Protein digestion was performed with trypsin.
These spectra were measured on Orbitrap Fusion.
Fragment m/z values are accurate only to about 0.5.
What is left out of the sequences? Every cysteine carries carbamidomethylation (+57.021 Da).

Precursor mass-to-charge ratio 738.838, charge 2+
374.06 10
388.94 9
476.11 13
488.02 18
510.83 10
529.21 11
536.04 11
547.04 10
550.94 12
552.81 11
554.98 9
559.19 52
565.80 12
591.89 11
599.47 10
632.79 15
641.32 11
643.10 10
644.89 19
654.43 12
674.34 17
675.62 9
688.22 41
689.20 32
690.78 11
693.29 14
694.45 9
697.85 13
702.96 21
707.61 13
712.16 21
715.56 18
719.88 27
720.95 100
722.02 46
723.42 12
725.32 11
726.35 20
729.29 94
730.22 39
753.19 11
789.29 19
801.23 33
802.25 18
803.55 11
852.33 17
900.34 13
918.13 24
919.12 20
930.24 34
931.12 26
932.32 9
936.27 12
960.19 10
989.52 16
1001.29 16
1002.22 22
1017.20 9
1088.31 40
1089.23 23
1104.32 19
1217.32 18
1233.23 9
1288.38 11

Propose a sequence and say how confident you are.
STAESAEIEADEPK
Probability: 0.99

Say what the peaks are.
* 488.02 = y4
* 559.19 = y5
* 688.22 = y6
* 801.23 = y7
* 930.24 = y8
* 1001.29 = y9
* 1088.31 = y10
* 1217.32 = y11
* 1288.38 = y12
* 644.89 = y12 2+
* 388.94 = b4
* 476.11 = b5
* 547.04 = b6
* 789.29 = b8
* 918.13 = b9
* 1104.32 = b11
* 1233.23 = b12
* 529.21 = b6-H2O
* 802.25 = y7 13C
* 1089.23 = y10 13C